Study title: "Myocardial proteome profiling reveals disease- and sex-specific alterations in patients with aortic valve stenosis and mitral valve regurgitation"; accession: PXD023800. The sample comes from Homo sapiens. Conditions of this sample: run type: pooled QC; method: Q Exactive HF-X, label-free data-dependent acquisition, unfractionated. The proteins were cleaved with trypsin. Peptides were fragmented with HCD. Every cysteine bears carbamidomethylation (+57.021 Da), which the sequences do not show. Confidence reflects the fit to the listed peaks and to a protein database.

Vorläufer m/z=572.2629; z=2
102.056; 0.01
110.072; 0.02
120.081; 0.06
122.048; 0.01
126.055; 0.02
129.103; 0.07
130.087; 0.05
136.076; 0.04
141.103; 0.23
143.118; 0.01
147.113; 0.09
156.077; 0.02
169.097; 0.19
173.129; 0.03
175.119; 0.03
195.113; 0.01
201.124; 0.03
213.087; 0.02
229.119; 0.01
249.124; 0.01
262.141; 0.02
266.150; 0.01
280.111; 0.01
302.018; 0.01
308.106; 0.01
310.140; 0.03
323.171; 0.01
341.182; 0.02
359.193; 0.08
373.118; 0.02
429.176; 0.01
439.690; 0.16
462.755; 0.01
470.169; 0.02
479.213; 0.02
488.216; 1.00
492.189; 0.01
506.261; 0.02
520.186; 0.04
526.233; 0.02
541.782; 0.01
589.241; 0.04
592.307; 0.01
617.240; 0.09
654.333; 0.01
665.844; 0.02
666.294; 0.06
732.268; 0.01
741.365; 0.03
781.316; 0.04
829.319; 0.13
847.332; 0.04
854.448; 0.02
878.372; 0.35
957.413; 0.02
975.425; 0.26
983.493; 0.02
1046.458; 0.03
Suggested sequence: PAPPDCFPDK
Estimated confidence: very strong, 99%
Modified residues: only the fixed ones
Elemental formula: C51H74N12O16S
Precursor mass error: +4.0 ppm
Intensity explained: 82%
Backbone bonds with an ion: 9 of 9
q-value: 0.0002
From protein: Filamin-C (FLNC, Q14315)
Taxon: Homo sapiens
Observed mass: 1142.511 Da
Specificity: one end was not made by the enzyme
Peak labels:
147.11  y1
262.14  y2
359.19  y3
506.26  y4
666.29  y5
781.32  y6
878.37  y7
439.69  y7++
975.43  y8
488.22  y8++
1046.46  y9
169.10  b2
266.15  b3
129.10  y1-H2O
130.09  y1-NH3
341.18  y3-H2O
957.41  y8-H2O
479.21  y8-H2O++
141.10  a2
195.11  int(PP)
213.09  int(PD)
280.11  int(CF-CO)
308.11  int(CF)
310.14  int(PPD)
373.12  int(PDC)
470.17  int(PPDC)
520.19  int(PDCF)
617.24  int(PPDCF)
732.27  int(PDCFPD)
120.08  imm(F)